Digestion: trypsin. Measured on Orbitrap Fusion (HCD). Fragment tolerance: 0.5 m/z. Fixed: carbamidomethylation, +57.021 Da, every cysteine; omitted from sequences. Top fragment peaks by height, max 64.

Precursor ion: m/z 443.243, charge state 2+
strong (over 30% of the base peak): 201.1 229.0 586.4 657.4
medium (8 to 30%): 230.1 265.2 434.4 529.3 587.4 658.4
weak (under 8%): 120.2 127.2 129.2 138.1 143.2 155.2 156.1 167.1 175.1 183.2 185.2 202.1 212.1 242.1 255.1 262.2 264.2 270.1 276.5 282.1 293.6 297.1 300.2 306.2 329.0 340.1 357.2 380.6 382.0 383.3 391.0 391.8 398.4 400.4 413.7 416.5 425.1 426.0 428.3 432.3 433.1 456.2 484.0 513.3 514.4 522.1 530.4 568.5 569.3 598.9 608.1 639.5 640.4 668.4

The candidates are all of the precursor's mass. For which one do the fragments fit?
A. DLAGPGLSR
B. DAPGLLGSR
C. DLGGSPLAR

A fits best.

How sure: 0.99
Peaks accounted for: 175.1 y1, 262.2 y2, 432.3 y4, 529.3 y5, 265.2 y5++, 586.4 y6, 657.4 y7, 229.0 b2, 300.2 b3, 357.2 b4, 640.4 y7-NH3, 282.1 b3-H2O, 201.1 a2, 434.4 parent-H2O++, 433.1 y4 M+1, 530.4 y5 M+1, 587.4 y6 M+1, 658.4 y7 M+1